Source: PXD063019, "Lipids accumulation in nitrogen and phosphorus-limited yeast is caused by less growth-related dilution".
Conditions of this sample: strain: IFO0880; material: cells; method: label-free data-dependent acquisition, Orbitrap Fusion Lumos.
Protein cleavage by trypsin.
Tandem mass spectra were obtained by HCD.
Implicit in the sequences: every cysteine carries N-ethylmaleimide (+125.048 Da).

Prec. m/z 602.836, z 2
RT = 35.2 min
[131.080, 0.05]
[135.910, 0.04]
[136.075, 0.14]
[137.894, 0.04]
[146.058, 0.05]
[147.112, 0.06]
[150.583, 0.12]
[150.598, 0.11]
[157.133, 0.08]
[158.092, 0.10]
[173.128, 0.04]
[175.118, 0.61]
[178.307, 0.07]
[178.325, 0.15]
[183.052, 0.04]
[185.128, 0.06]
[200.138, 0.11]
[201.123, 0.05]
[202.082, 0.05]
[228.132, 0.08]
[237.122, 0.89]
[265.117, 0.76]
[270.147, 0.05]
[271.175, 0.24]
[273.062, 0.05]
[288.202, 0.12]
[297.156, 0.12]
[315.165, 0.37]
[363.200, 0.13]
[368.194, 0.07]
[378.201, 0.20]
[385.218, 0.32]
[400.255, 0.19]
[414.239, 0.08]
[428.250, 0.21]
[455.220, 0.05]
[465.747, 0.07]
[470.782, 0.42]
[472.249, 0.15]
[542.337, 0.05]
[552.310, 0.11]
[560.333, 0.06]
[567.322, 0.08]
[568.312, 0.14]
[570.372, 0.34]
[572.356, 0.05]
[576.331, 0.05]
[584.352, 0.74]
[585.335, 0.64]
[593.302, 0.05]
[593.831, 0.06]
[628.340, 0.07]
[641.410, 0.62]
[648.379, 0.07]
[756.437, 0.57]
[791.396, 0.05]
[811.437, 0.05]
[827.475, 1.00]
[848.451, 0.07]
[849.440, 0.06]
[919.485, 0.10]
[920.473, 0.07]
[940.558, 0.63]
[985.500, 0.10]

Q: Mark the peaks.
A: y1 +K 147.11 | y5 570.37 | y6 +A 641.41 | y7 +D 756.44 | y8 +A 827.48 | y8++ 414.24 | y9 +I 940.56 | y9++ 470.78 | y10++ +Y 552.31 | b2 +TY 265.12 | b3 +I 378.20 | a2 237.12 | precursor-H2O++ 593.83 | internal IA-CO 157.13 | internal IA 185.13 | Imm-Y 136.08

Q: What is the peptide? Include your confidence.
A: TYIADAPLRGK [99%]

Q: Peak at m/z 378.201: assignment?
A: Ion: b3. m/z: 378.201. Corresponds to the first 3 residues (TYI), charge 1+.

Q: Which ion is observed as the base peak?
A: m/z 827.475 = y8; the last 8 residues (ADAPLRGK), charge 1+.

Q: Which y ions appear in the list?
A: y1, y5, y6, y7, y8, y9 and y10.